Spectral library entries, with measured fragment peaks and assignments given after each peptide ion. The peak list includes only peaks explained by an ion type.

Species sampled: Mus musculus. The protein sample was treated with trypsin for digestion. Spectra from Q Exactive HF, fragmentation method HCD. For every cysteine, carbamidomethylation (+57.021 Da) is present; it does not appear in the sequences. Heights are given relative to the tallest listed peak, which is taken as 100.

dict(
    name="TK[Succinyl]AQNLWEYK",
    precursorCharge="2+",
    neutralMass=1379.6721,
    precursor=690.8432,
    peak_list=[(101.07,18.2,"immonium Q"),(129.10,80.3,"y1-H2O"),(130.09,36.0,"y1-NH3"),(136.08,51.9,"immonium Y"),(147.11,64.9,"y1"),(159.09,36.1,"immonium W"),(310.18,91.8,"y2"),(312.15,25.6,"b2-H2O"),(314.14,20.3,"int(AQN)"),(330.17,100.0,"b2"),(356.19,11.0,"int(QNL)"),(383.19,12.0,"b3-H2O"),(401.20,34.5,"b3"),(414.21,12.5,"int(NLW)"),(421.21,36.4,"y3-H2O"),(427.23,18.7,"int(AQNL)"),(439.22,25.5,"y3"),(625.30,51.8,"y4"),(738.38,16.2,"y5"),(852.42,22.5,"y6"),(963.46,15.1,"y7-NH3"),(980.48,16.4,"y7"),(1051.52,73.8,"y8")]
)
How sure: 0.99

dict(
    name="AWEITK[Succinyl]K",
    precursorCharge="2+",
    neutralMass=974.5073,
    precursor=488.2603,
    peak_list=[(129.10,80.2,"y1-H2O"),(130.09,37.1,"y1-NH3"),(147.11,57.0,"y1"),(159.09,32.1,"immonium W"),(230.13,100.0,"a2"),(258.12,79.9,"b2"),(357.21,11.5,"y2-H2O"),(375.22,55.9,"y2"),(444.23,8.7,"y6-NH3++"),(476.27,37.3,"y3"),(589.35,41.4,"y4"),(700.38,22.0,"y5-H2O"),(718.40,50.7,"y5")]
)
How sure: 0.99